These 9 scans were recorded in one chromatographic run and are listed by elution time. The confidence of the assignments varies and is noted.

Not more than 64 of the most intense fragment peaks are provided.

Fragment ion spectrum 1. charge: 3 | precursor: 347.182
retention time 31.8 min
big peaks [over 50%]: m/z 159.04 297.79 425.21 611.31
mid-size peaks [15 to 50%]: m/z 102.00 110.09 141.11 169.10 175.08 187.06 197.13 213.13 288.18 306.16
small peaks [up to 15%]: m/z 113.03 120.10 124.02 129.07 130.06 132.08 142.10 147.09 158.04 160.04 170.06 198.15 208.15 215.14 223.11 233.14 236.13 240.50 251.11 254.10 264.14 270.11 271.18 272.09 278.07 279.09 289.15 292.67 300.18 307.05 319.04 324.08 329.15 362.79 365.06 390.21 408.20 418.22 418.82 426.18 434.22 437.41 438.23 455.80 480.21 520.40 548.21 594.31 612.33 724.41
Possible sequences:
* EGELWHIR (very high, 99%)
Modified residues: none
Bond coverage: 7 of 7
Protein's organism: Homo sapiens
Measured neutral mass: 1038.524 Da
Order not fixed by the main ion series: none
Peak labels: 175.08 (y1), 288.18 (y2), 425.21 (y3), 213.13 (y3(2+)), 611.31 (y4), 306.16 (y4(2+)), 724.41 (y5), 362.79 (y5(2+)), 455.80 (y7(2+)), 187.06 (b2), 215.14 (b4(2+)), 158.04 (y1-NH3), 271.18 (y2-NH3), 408.20 (y3-NH3), 418.22 (y6-H2O(2+)), 169.10 (b2-H2O), 102.00 (a1), 110.09 (imm H), 159.04 (imm W), 426.18 (y3 13C), 612.33 (y4 13C)

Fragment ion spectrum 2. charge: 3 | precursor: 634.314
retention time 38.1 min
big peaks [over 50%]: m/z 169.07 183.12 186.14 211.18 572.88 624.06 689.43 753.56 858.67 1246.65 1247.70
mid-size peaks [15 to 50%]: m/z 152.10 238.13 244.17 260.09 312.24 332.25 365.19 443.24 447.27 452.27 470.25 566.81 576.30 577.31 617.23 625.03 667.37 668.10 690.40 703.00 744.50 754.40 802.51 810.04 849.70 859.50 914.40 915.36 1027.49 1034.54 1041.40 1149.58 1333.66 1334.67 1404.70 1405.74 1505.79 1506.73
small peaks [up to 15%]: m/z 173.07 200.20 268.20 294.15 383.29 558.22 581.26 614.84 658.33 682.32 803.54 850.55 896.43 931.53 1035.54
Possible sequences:
* GQPLTASPDCEIIEDGKK (high, 90%)
Protein's organism: Homo sapiens
Measured neutral mass: 1899.920 Da
Peak labels: 332.25 (y3), 447.27 (y4), 576.30 (y5), 689.43 (y6), 802.51 (y7), 931.53 (y8), 1034.54 (y9), 1149.58 (y10), 1246.65 (y11), 624.06 (y11(2+)), 1333.66 (y12), 667.37 (y12(2+)), 1404.70 (y13), 703.00 (y13(2+)), 1505.79 (y14), 753.56 (y14(2+)), 810.04 (y15(2+)), 858.67 (y16(2+)), 572.88 (y16(3+)), 186.14 (b2), 614.84 (y11-H2O(2+)), 658.33 (y12-H2O(2+)), 744.50 (y14-H2O(2+)), 169.07 (b2-NH3), 577.31 (y5 13C), 690.40 (y6 13C), 803.54 (y7 13C), 1035.54 (y9 13C), 1247.70 (y11 13C), 1334.67 (y12 13C), 1405.74 (y13 13C), 1506.73 (y14 13C)

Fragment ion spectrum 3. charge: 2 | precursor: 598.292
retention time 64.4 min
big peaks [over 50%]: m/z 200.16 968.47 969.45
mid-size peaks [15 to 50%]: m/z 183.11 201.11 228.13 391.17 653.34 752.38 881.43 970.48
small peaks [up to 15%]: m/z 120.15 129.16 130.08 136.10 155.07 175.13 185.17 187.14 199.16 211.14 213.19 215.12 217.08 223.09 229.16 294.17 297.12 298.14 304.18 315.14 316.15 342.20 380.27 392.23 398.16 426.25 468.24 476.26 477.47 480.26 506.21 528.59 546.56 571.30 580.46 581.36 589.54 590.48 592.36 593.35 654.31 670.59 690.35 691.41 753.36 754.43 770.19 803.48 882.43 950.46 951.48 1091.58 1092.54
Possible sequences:
* NLSEVFDCIR (high, 90%)
Protein's organism: Homo sapiens
Measured neutral mass: 1194.569 Da
Peak labels: 175.13 (y1), 391.17 (y3), 506.21 (y4), 653.34 (y5), 752.38 (y6), 881.43 (y7), 968.47 (y8), 228.13 (b2), 315.14 (b3), 690.35 (b6), 950.46 (y8-H2O), 211.14 (b2-NH3), 297.12 (b3-H2O), 426.25 (b4-H2O), 200.16 (a2), 589.54 (precursor-H2O(2+)), 120.15 (imm F), 392.23 (y3 13C), 654.31 (y5 13C), 753.36 (y6 13C), 882.43 (y7 13C), 969.45 (y8 13C)

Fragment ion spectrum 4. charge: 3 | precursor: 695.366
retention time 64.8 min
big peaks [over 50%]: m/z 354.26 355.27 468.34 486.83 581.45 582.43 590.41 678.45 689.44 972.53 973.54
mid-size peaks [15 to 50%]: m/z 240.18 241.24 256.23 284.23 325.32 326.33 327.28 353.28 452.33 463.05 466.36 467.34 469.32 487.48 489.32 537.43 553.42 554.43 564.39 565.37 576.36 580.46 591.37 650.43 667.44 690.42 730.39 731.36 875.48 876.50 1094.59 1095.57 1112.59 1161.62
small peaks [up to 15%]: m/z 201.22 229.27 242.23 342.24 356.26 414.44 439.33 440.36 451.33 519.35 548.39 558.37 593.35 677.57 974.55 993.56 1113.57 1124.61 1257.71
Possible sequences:
* LPYTTPGPPSTPWVTNVTR (very high, 99%)
Modified residues: none
Bond coverage: 10 of 18
Protein's organism: Homo sapiens
Measured neutral mass: 2083.076 Da
Order not fixed by the main ion series: L1-T5, P6-G7, N16-R19
Peak labels: 489.32 (y4), 590.41 (y5), 689.44 (y6), 875.48 (y7), 972.53 (y8), 486.83 (y8(2+)), 537.43 (y9(2+)), 1257.71 (y11), 576.36 (b5), 730.39 (b7), 463.05 (b9(2+)), 1112.59 (b11), 558.37 (b5-H2O), 1094.59 (b11-H2O), 591.37 (y5 13C), 690.42 (y6 13C), 731.36 (b7 13C), 876.50 (y7 13C), 973.54 (y8 13C), 1095.57 (b11-H2O 13C), 1113.57 (b11 13C)

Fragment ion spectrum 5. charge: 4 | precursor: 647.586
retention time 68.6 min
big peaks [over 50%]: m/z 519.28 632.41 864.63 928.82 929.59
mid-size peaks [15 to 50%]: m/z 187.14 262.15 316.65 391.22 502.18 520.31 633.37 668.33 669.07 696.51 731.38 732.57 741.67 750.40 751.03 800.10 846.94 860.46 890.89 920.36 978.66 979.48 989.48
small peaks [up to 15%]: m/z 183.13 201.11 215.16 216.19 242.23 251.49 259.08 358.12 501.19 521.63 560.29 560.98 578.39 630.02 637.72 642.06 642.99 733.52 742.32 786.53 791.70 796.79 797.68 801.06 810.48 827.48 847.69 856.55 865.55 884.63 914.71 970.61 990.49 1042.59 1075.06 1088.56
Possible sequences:
* KKLENDVSQLQSEVEEVIQESR (very high, 99%)
Modified residues: none
Bond coverage: 11 of 21
Protein's organism: Homo sapiens
Measured neutral mass: 2586.315 Da
Order not fixed by the main ion series: K1-V7, S8-Q9, Q11-E13, S21-R22
Peak labels: 262.15 (y2), 391.22 (y3), 519.28 (y4), 632.41 (y5), 316.65 (y5(2+)), 731.38 (y6), 860.46 (y7), 989.48 (y8), 1088.56 (y9), 827.48 (b7), 1042.59 (b9), 578.39 (b10(2+)), 750.40 (b13(2+)), 800.10 (b14(2+)), 864.63 (b15(2+)), 928.82 (b16(2+)), 978.66 (b17(2+)), 810.48 (b7-NH3), 520.31 (y4 13C), 633.37 (y5 13C), 732.57 (y6 13C), 990.49 (y8 13C)

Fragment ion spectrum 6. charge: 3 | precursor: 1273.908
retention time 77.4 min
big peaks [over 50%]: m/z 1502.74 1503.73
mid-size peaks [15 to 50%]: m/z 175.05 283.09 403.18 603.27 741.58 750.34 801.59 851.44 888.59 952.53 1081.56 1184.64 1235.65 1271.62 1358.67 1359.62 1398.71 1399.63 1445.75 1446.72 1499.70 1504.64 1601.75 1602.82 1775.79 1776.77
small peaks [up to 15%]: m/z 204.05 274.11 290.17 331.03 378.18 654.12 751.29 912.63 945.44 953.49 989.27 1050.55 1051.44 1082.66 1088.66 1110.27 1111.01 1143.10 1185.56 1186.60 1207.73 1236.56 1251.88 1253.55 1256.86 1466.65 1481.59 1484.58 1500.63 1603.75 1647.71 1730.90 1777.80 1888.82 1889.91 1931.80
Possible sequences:
* FYSAELHDSGQYTFEISNEVGSSSCETTFTVLDR (high, 90%)
Protein's organism: Homo sapiens
Measured neutral mass: 3818.702 Da
Peak labels: 175.05 (y1), 290.17 (y2), 403.18 (y3), 603.27 (y5), 851.44 (y7), 952.53 (y8), 1081.56 (y9), 1184.64 (y10), 1271.62 (y11), 1358.67 (y12), 1445.75 (y13), 1502.74 (y14), 1601.75 (y15), 801.59 (y15(2+)), 1730.90 (y16), 1931.80 (y18), 1050.55 (b9), 1235.65 (b11), 1398.71 (b12), 1499.70 (b13), 1775.79 (b15), 888.59 (b15(2+)), 1888.82 (b16), 1110.27 (b19(2+)), 1253.55 (y11-H2O), 1481.59 (b13-H2O), 283.09 (a2), 750.34 (y6 or b13(2+)), 953.49 (y8 13C), 1051.44 (b9 13C), 1082.66 (y9 13C), 1185.56 (y10 13C), 1236.56 (b11 13C), 1359.62 (y12 13C), 1399.63 (b12 13C), 1446.72 (y13 13C), 1500.63 (b13 13C), 1503.73 (y14 13C), 1602.82 (y15 13C), 1776.77 (b15 13C), 1889.91 (b16 13C)

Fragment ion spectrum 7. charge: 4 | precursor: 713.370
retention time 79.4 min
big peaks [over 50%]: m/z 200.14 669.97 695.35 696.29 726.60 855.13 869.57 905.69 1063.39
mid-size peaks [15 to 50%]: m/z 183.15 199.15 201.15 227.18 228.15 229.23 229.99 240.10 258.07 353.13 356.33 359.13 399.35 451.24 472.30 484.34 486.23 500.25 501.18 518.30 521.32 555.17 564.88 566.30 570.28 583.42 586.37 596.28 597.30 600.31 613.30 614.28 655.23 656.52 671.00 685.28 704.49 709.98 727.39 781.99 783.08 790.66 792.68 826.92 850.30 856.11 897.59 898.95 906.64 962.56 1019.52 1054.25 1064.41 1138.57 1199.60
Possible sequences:
* NLQQEISDLTEQIAEGGKQIHELEK (very high, 99%)
Modified residues: none
Bond coverage: 14 of 24
Protein's organism: Homo sapiens
Measured neutral mass: 2849.451 Da
Order not fixed by the main ion series: N1-Q3, D8-L9, G16-I20, E22-K25
Peak labels: 518.30 (y4), 655.23 (y5), 1138.57 (y10), 669.97 (y12(2+)), 726.60 (y13(2+)), 790.66 (y14(2+)), 855.13 (y15(2+)), 905.69 (y16(2+)), 1019.52 (y18(2+)), 1063.39 (y19(2+)), 356.33 (b3), 484.34 (b4), 613.30 (b5), 792.68 (b14(2+)), 500.25 (y4-H2O), 596.28 (b5-NH3), 200.14 (a2)

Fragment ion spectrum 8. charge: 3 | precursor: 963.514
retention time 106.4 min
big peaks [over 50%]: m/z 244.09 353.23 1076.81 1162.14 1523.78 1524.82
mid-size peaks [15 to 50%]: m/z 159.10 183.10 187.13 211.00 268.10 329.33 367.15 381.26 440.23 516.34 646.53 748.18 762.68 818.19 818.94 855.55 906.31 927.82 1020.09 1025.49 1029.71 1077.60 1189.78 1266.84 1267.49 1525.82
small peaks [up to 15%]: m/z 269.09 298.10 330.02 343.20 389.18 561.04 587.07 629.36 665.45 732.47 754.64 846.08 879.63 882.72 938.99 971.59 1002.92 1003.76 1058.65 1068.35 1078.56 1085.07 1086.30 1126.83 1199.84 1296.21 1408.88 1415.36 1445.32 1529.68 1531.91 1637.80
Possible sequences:
* SVGLPIGLPLSSMIPYTHFDVQFLEK (very high, 99%)
Modified residues: none
Bond coverage: 10 of 25
Protein's organism: Homo sapiens
Measured neutral mass: 2887.520 Da
Order not fixed by the main ion series: S1-V2, P5-L8, P9-L10, S12-M13, P15-H18, F19-F23, L24-K26
Peak labels: 389.18 (y3), 1025.49 (y8), 1523.78 (y12), 762.68 (y12(2+)), 818.94 (y13(2+)), 927.82 (y15(2+)), 971.59 (y16(2+)), 1076.81 (y18(2+)), 1266.84 (y22(2+)), 882.72 (y23(3+)), 187.13 (b2), 244.09 (b3), 159.10 (a2), 1524.82 (y12 13C)

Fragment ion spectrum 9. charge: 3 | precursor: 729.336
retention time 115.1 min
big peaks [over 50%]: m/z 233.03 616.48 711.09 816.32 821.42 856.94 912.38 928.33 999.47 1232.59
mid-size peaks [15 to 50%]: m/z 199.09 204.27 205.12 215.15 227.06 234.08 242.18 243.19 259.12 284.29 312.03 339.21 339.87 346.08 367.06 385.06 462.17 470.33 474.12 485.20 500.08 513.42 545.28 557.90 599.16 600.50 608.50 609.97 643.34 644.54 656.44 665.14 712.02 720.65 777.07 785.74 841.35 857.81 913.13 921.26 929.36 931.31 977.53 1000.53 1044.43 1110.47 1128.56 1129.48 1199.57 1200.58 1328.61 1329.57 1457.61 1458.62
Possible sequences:
* CELQAALEEAEASLEHEEGK (low, 45%)
* CEIQAALEEAEASLEHEEGK (low, 45%)
I/L variants: identical fragment masses.
Measured neutral mass: 2184.986 Da
Peak labels, taking the likeliest candidate: 204.27 (y2), 462.17 (y4), 599.16 (y5), 928.33 (y8), 999.47 (y9), 1128.56 (y10), 1199.57 (y11), 600.50 (y11(2+)), 1328.61 (y12), 665.14 (y12(2+)), 1457.61 (y13), 785.74 (y14(2+)), 821.42 (y15(2+)), 856.94 (y16(2+)), 921.26 (y17(2+)), 977.53 (y18(2+)), 233.03 (b2), 346.08 (b3), 474.12 (b4), 545.28 (b5), 1458.62 (b14), 1110.47 (y10-H2O), 777.07 (y14-H2O(2+)), 205.12 (a2), 841.35 (y7 or b8-NH3), 929.36 (y8 13C), 1000.53 (y9 13C), 1129.48 (y10 13C), 1200.58 (y11 13C), 1329.57 (y12 13C)

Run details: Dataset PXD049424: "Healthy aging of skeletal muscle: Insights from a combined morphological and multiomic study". The sample was taken from Homo sapiens. Sample details: material: skeletal muscle biopsy; clinical group: healthy (no neuromuscular disorder); extract: whole tissue protein lysate, tryptic digest. The protease here was trypsin. Precursors were fragmented using HCD; instrument: Orbitrap Fusion Lumos. Expect fragment mass errors of up to 0.5 m/z.